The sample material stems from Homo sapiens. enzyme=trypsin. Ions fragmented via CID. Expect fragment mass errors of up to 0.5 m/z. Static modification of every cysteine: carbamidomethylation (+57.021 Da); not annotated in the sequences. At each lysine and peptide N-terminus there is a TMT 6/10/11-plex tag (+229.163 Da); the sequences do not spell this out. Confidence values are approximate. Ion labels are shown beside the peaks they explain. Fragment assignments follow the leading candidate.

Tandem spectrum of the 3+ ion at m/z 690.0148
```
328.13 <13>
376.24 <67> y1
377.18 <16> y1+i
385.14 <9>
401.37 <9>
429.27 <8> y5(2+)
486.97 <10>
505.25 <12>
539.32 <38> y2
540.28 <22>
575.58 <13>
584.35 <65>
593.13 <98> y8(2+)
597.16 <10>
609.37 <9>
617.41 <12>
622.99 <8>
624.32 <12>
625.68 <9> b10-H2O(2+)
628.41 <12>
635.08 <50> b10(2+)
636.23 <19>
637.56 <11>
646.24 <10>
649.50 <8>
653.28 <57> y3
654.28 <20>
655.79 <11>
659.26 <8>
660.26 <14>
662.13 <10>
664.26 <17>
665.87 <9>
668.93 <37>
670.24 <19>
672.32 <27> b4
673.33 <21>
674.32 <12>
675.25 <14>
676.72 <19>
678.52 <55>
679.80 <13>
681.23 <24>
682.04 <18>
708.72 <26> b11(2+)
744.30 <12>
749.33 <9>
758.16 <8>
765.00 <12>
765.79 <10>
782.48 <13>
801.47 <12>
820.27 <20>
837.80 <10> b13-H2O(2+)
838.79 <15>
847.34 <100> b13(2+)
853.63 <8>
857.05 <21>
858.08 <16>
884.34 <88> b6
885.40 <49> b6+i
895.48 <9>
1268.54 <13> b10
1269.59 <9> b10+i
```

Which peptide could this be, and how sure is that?
VLDDPDPDDGFNYK
Certainty: 0.99

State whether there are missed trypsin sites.
There are none.